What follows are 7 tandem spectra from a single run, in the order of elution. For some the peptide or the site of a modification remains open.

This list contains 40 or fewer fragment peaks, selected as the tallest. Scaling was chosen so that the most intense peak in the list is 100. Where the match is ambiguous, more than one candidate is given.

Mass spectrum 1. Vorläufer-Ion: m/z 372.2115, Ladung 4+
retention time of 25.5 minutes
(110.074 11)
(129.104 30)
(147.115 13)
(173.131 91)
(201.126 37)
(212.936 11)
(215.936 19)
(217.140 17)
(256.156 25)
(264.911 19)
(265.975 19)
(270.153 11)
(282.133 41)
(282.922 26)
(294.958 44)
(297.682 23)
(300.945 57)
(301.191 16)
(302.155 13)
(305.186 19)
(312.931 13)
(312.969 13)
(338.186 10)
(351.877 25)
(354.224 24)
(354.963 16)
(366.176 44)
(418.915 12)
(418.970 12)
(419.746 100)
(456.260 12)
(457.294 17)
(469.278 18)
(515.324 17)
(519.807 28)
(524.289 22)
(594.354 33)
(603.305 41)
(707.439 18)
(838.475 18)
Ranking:
1. KQAQEAVKDEAIR [60%]
Annotated peaks: 603.305 = y5, 302.155 = y5^2+, 456.260 = b4

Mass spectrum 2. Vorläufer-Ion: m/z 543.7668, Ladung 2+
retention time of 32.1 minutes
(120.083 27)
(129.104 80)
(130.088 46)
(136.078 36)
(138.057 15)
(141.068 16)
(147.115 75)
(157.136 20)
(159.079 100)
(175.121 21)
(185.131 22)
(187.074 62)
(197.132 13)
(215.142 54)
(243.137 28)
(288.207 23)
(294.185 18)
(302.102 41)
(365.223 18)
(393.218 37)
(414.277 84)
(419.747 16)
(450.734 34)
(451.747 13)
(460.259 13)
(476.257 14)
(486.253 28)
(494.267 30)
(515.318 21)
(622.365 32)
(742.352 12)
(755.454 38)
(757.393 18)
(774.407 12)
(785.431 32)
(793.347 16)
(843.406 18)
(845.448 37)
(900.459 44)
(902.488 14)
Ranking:
1. DADYKEAFK [99%]
Modifications: none
Calculated monoisotopic mass: 1085.5029 Da
Annotated peaks: 147.115 = y1, 294.185 = y2, 365.223 = y3, 494.267 = y4, 622.365 = y5, 785.431 = y6, 393.218 = y6^2+, 900.459 = y7, 450.734 = y7^2+, 486.253 = y8^2+, 187.074 = b2, 302.102 = b3, 793.347 = b7, 129.104 = y1-18, 130.088 = y1-17, 476.257 = y4-18, 159.079 = a2, 120.083 = immonium F, 136.078 = immonium Y

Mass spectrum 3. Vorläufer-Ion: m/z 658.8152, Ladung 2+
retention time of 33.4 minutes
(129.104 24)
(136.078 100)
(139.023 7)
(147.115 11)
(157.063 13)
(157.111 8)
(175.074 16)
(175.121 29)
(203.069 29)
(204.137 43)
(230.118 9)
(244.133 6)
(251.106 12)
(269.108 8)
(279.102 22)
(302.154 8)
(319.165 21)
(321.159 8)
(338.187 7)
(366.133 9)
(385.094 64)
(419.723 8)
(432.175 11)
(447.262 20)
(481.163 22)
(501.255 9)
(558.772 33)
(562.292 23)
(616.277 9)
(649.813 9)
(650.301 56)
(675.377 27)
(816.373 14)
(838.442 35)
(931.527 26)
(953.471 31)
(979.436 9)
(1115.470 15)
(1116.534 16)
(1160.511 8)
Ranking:
1. REWTNEYYR [99%]
Modifications: none
Calculated monoisotopic mass: 1315.5945 Da
Annotated peaks: 175.121 = y1, 338.187 = y2, 501.255 = y3, 1160.511 = y8, 816.373 = b6, 979.436 = b7, 157.111 = y1-18, 321.159 = y2-17, 649.813 = p-18^2+, 650.301 = p-17^2+, 136.078 = immonium Y
Likely co-fragmented peptide: SDYDYLDKDGK, 2+, precursor 659.80. Ions: 147.115 = y1, 203.069 = b2, 204.137 = y2, 319.165 = y3, 366.133 = b3, 447.262 = y4, 481.163 = b4, 562.292 = y5, 675.377 = y6, 838.442 = y7, 953.471 = y8, 1115.470 = b9, 1116.534 = y9

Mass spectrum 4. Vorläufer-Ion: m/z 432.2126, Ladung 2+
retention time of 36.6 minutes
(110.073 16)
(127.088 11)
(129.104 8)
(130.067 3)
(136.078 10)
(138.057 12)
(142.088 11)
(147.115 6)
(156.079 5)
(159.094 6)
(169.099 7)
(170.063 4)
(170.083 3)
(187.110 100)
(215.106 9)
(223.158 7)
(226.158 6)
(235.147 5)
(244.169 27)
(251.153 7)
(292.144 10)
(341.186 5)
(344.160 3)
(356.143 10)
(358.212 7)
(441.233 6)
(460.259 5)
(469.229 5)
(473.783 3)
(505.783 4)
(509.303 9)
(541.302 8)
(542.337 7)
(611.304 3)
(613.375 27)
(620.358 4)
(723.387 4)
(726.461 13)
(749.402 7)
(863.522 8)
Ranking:
1. WAYVTSH [85%]
Modifications: none
Calculated monoisotopic mass: 862.3974 Da
Annotated peaks: 156.079 = y1, 344.160 = y3, 110.073 = immonium H, 136.078 = immonium Y, 159.094 = immonium W

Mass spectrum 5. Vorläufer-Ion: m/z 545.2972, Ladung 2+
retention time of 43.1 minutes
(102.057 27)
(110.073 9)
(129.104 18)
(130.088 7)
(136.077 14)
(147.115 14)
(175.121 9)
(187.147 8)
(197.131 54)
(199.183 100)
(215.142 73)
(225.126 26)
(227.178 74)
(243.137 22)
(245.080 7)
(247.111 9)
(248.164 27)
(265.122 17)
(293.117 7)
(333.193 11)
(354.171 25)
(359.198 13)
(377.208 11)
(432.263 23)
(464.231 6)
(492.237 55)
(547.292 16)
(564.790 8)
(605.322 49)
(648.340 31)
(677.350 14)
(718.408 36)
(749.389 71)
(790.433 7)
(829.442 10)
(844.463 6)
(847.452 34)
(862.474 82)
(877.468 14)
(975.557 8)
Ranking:
1. ELELIDETK [99%]
Modifications: none
Calculated monoisotopic mass: 1088.5601 Da
Annotated peaks: 147.115 = y1, 248.164 = y2, 377.208 = y3, 492.237 = y4, 605.322 = y5, 718.408 = y6, 847.452 = y7, 243.137 = b2, 129.104 = y1-18, 130.088 = y1-17, 359.198 = y3-18, 829.442 = y7-18, 225.126 = b2-18, 354.171 = b3-18, 102.057 = a1, 215.142 = a2, 245.080 = internal-DE
Likely co-fragmented peptide: LLLTTDVASR, 2+, precursor 544.83. Ions: 175.121 = y1, 227.178 = b2, 333.193 = y3, 432.263 = y4, 547.292 = y5, 648.340 = y6, 749.389 = y7, 862.474 = y8, 975.557 = y9

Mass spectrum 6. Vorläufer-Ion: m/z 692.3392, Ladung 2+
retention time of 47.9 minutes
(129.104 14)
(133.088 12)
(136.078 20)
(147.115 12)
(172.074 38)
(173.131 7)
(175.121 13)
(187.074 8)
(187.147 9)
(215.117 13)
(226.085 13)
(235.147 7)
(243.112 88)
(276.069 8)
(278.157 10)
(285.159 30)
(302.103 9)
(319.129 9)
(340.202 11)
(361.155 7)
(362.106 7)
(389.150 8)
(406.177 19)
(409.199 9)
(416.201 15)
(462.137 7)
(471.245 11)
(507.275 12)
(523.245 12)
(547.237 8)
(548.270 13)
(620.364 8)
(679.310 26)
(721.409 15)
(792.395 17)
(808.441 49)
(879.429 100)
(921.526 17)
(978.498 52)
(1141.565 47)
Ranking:
1. NGAYVSLMNQMR [99%]
Modifications: none
Calculated monoisotopic mass: 1382.6435 Da
Annotated peaks: 175.121 = y1, 548.270 = y4, 679.310 = y5, 792.395 = y6, 879.429 = y7, 978.498 = y8, 1141.565 = y9, 172.074 = b2, 243.112 = b3, 406.177 = b4, 226.085 = b3-17, 389.150 = b4-17, 215.117 = a3, 136.078 = immonium Y
Likely co-fragmented peptide: ADDC[Carbamidomethyl]LSTINAFR, 2+, precursor 691.83. Ions: 187.074 = b2, 302.103 = b3, 462.137 = b4, 507.275 = y4, 620.364 = y5, 721.409 = y6, 808.441 = y7, 921.526 = y8

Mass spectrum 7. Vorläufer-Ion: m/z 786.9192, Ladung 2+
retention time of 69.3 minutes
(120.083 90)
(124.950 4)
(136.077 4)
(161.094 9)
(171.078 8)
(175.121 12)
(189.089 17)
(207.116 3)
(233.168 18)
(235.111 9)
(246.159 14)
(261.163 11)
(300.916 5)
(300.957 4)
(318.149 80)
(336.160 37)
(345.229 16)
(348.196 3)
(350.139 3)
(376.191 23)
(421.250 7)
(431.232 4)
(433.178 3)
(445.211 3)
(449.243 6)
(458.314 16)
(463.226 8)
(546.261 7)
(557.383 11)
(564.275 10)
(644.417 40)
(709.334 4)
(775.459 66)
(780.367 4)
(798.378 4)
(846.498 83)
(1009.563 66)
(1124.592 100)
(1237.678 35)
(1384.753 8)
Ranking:
1. TSFLDYAMSVIVAR [99%]
Modifications: none
Calculated monoisotopic mass: 1571.8018 Da
Annotated peaks: 175.121 = y1, 246.159 = y2, 345.229 = y3, 458.314 = y4, 557.383 = y5, 644.417 = y6, 775.459 = y7, 846.498 = y8, 1009.563 = y9, 1124.592 = y10, 1237.678 = y11, 1384.753 = y12, 189.089 = b2, 336.160 = b3, 449.243 = b4, 564.275 = b5, 798.378 = b7, 171.078 = b2-18, 318.149 = b3-18, 431.232 = b4-18, 546.261 = b5-18, 709.334 = b6-18, 780.367 = b7-18, 161.094 = a2, 421.250 = a4, 207.116 = internal-SF-28, 233.168 = internal-FL-28, 235.111 = internal-SF, 261.163 = internal-FL, 348.196 = internal-SFL, 350.139 = internal-DYA, 376.191 = internal-FLD, 463.226 = internal-SFLD, 120.083 = immonium F, 136.077 = immonium Y

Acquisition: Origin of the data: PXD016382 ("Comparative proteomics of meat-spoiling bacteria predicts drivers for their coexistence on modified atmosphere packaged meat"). Sample conditions: material: bacterial cells; medium: meat simulation medium; time: exponential growth phase. Cleavage enzyme: trypsin. The spectra come from Q Exactive HF-X, and fragmentation was by HCD.